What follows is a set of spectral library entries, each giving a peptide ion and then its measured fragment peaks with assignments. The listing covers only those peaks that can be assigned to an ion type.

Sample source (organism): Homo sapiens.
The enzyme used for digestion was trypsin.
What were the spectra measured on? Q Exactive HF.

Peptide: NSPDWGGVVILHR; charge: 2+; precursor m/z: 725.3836
159.09 29 Imm-W
174.09 19 a2
175.12 22 y1
202.08 12 b2
213.09 30 internal-PD
312.18 12 y2
425.26 20 y3
624.85 25 y11 2+
637.41 23 y5
850.52 100 y8
1036.59 51 y9
1151.62 25 y10
Match probability: 99%

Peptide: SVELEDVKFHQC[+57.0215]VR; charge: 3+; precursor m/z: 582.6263
102.06 3 Imm-E
110.07 8 Imm-H
120.08 2 Imm-F
159.11 100 a2
175.12 10 y1
187.11 28 b2
215.14 14 internal-EL-CO
225.12 3 internal-EL-H2O
227.07 2 internal-ED-H2O
228.17 3 internal-VK
243.13 4 internal-EL
245.08 3 internal-ED
274.19 2 y2
316.15 5 b3
358.16 4 internal-LED
434.22 4 y3
487.75 9 y7 2+
537.29 14 y8 2+
562.28 12 y4
586.29 3 y9-NH3 2+
594.80 4 y9 2+
648.33 9 b11-NH3 2+
650.32 4 y10-H2O 2+
650.80 2 y10-NH3 2+
659.32 9 y10 2+
699.33 21 y5
715.87 16 y11 2+
771.38 9 y12-H2O 2+
780.39 19 y12 2+
846.40 31 y6
974.49 13 y7
Match probability: 99%

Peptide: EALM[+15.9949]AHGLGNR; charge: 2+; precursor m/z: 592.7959
110.07 13 Imm-H
173.09 13 a2
175.12 33 y1
183.08 7 b2-H2O
201.09 37 b2
296.16 12 b3-H2O
314.17 11 b3
327.18 26 y6 2+
346.18 11 y3
362.70 9 y7 2+
436.22 13 y8 2+
460.76 31 y9-CH4SO 2+
492.75 12 y9 2+
516.29 100 y5
560.79 36 prec-CH4SO 2+
583.79 11 prec-H2O 2+
653.35 75 y6
724.38 44 y7
807.42 33 y8-CH4SO
Match probability: 99%

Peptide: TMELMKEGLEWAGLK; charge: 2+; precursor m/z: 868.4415
129.10 65 y1-H2O
130.09 16 y1-NH3
147.11 18 y1
159.09 15 Imm-W
171.11 9 internal-GL
205.10 68 a2
233.10 68 b2
260.14 11 internal-MK
260.20 9 y2
317.22 33 y3
362.14 100 b3
388.25 17 y4
475.22 31 b4
574.33 14 y5
687.88 8 y12 2+
743.39 12 y13-H2O 2+
873.48 53 y8
984.50 18 y9-H2O
1002.52 61 y9
1130.63 55 y10
1261.66 29 y11
1374.73 14 y12
Match probability: 99%

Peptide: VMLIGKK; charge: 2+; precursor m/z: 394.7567
104.05 11 Imm-M
129.10 100 y1-H2O
130.09 26 y1-NH3
147.11 37 y1
203.12 92 a2
231.12 28 b2
275.21 7 y2
299.21 7 internal-IGK
332.23 37 y3
336.70 5 y6-NH3 2+
445.31 30 y4
558.40 60 y5
624.39 9 b6-H2O
689.44 40 y6
Match probability: 99%

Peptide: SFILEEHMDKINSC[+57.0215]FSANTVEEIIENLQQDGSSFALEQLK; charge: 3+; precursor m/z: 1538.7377
120.08 15 Imm-F
129.10 28 y1-H2O
147.11 36 y1
207.11 50 a2
235.11 83 b2
243.13 22 internal-LE
259.09 13 internal-EE
260.20 44 y2
348.19 69 b3
370.24 40 y3-H2O
371.23 45 y3-NH3
372.18 24 internal-LEE
388.25 52 y3
499.28 26 y4-H2O
517.30 88 y4
630.38 94 y5
701.43 73 y6
719.36 12 b6
828.42 11 a7
848.48 40 y7
856.42 41 b7
935.53 50 y8
987.46 37 b8
1022.55 11 y9
1062.46 29 b18 2+
1079.57 100 y10
1102.49 81 b9
1104.49 39 b19-NH3 2+
1112.99 24 b19 2+
1194.60 76 y11
1227.04 14 b21 2+
1230.56 31 b10
1283.06 29 b22-NH3 2+
1291.59 77 b22 2+
1305.64 45 y12-NH3
1322.66 53 y12
1325.65 49 b11-H2O
1326.63 22 b11-NH3
1343.65 31 b11
1348.10 26 b23 2+
1433.70 51 y13-NH3
1450.71 49 y13
1457.69 46 b12
1526.71 24 b13-H2O
1563.78 39 y14
1677.86 48 y15
1789.85 12 y16-NH3
1806.91 41 y16
1919.94 36 y17
2009.89 11 b17
Match probability: 99%